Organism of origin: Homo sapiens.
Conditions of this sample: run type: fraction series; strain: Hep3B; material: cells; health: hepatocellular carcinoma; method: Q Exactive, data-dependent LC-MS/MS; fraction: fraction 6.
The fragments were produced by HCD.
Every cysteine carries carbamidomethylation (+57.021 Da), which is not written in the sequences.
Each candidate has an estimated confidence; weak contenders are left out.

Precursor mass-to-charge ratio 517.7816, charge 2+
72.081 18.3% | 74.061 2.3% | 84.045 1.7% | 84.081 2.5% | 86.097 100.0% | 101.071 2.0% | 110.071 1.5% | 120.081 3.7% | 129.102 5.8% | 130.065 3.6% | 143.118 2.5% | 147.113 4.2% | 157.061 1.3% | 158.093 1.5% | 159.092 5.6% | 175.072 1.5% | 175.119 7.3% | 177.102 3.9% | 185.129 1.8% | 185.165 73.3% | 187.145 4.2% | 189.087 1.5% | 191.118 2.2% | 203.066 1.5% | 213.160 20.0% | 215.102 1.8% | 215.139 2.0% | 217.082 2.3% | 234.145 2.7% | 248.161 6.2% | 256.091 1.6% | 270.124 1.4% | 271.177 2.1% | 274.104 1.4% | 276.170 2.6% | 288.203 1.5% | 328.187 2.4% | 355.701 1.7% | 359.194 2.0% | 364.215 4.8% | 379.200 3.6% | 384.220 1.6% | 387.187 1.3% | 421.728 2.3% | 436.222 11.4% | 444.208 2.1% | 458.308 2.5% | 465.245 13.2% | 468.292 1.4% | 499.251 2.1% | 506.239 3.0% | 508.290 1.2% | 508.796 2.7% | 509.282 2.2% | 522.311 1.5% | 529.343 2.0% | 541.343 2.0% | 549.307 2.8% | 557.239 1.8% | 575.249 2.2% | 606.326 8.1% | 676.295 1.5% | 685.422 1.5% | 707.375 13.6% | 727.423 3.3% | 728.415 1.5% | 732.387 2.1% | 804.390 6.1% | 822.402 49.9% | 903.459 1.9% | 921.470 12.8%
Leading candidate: LVDTGIGMTK
Reliability: about even
Alternatives: IVDTGIGMTK - about even
Neutral mass: 1033.549 Da
Fragment ions, assuming the first:
147.11 y(1)
248.16 y(2)
379.20 y(3)
436.22 y(4)
549.31 y(5)
606.33 y(6)
707.38 y(7)
822.40 y(8)
921.47 y(9)
213.16 b(2)
328.19 b(3)
129.10 y(1)-H2O
804.39 y(8)-H2O
903.46 y(9)-H2O
185.17 a(2)
189.09 int(DT-CO)
215.10 int(VD)
217.08 int(DT)
256.09 int(DTG-H2O)
274.10 int(DTG)
387.19 int(DTGI)
72.08 immonium V
74.06 immonium T
84.08 immonium K-NH3
86.10 immonium L/I